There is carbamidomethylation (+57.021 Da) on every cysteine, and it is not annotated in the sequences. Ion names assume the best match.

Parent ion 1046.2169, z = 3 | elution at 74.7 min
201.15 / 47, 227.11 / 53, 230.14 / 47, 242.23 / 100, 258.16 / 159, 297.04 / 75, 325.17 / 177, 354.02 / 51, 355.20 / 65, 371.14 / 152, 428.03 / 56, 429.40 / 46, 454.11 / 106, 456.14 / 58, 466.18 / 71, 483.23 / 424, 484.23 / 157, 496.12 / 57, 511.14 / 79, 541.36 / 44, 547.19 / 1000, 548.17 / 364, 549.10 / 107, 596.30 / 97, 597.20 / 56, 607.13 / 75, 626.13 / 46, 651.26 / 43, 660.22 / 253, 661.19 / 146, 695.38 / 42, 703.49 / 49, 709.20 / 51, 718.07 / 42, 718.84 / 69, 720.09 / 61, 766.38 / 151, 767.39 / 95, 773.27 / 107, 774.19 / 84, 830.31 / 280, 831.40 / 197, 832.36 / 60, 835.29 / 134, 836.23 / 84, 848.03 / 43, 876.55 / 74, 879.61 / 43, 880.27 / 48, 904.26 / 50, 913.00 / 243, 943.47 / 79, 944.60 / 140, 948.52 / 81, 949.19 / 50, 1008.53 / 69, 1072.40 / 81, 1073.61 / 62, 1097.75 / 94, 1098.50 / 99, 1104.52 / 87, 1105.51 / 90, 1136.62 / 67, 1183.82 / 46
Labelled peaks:
297.04 → a4
325.17 → b4
454.11 → b5
511.14 → b6
547.19 → y5
548.17 → y5 M+1
660.22 → y6
709.20 → b15-18^2
773.27 → y7
830.31 → y8
835.29 → b9
836.23 → b9 M+1
943.47 → y9
948.52 → b10
1072.40 → y10
1097.75 → b21^2
1104.52 → b12
Peptide call: [-17.0265]-QAAAEGKPVLGVCNGFQILQELGLLPGAM[+15.9949]R (0.90)
Theoretical neutral mass: 3135.6209 Da
Precursor mass error: +2.5 ppm
Matched intensity: 43%
Protein's organism: Bacillus subtilis
Observed mass: 3135.629 Da
Order taken from the database: Q1-A4, K7-V9, G11-V12, C13-Q20, P26-R30

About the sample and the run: The analysed material came from Bacillus subtilis subsp. subtilis NCIB 3610 = ATCC 6051 = DSM 10. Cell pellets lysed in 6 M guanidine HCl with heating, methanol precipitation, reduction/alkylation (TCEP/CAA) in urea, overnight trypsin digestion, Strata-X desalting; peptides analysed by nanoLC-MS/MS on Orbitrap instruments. Sample details: strain: NCIB 3610; material: pellicle biofilm cells; time: 32 h. The protease used was trypsin. Spectra were acquired by HCD fragmentation. The fragment scans are low resolution (about ±0.5 m/z).